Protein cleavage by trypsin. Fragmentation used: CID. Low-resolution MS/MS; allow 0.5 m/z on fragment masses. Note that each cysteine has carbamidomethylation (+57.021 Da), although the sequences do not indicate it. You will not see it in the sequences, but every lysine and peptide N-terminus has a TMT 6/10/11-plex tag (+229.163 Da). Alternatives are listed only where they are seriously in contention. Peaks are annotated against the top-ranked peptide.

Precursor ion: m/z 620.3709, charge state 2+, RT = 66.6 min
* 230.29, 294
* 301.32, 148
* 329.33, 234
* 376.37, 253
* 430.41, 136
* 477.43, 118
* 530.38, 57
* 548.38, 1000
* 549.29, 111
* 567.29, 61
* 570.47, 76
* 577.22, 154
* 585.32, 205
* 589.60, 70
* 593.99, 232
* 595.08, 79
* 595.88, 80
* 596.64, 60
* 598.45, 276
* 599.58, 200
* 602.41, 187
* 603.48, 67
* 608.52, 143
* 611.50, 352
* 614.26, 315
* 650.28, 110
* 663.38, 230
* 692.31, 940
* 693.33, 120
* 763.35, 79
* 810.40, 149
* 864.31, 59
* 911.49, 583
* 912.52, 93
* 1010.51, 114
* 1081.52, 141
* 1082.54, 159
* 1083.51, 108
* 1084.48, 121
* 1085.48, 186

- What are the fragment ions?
  y(1) +K at 376.37 | y(2) +T at 477.43 | y(3) +A at 548.38 | y(4) +D at 663.38 | y(5) +F at 810.40 | y(6) +T at 911.49 | b(1) +V at 329.33 | b(2) +T at 430.41 | b(3) +F at 577.22 | b(4) +D at 692.31 | b(5) +A at 763.35 | b(6) +T at 864.31 | y(3)-H2O at 530.38 | a(1) at 301.32 | precursor-H2O++ at 611.50 | b(4) isotope at 693.33 | y(6) isotope at 912.52

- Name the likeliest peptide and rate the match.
  VTFDATK [99%]

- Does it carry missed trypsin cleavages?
  Zero missed sites.